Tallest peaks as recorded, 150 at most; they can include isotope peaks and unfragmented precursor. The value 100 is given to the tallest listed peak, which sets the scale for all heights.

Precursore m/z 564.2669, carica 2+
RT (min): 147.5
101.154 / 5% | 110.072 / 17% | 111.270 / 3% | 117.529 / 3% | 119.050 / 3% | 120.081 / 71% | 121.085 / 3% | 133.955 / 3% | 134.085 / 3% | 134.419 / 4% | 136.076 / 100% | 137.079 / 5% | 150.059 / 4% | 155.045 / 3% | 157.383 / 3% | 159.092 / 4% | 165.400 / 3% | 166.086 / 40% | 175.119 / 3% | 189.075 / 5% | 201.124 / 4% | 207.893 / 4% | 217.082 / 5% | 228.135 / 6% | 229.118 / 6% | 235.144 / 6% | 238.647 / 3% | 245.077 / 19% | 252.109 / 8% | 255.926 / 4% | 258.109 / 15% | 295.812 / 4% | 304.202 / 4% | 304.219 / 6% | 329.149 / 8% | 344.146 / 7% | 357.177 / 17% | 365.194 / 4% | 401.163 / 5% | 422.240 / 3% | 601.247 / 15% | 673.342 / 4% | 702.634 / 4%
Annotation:
  166.086 y1 +F
  329.149 y2 +Y
  245.077 b2 +DE
  344.146 b3 +V
  601.247 b5 +QE
  217.082 a2
  201.124 internal-EV-CO
  228.135 internal-VQ
  229.118 internal-EV
  258.109 internal-QE
  357.177 internal-EVQ
  120.081 imm(F)
  136.076 imm(Y)
  121.085 imm(F) isotope
  137.079 imm(Y) isotope
Shortlist:
1) DEVQEVVYF	almost certain
Chemical formula: C52H74N10O18
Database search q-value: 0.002
Precursor neutral mass: 1126.519 Da
Termini: one end was not made by the enzyme

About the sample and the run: Sample: Homo sapiens. Conditions of this sample: material: brain microvessels; extract: tryptic peptides (FASP). Cleavage enzyme: trypsin. MS instrument: Q Exactive HF | fragmentation: HCD.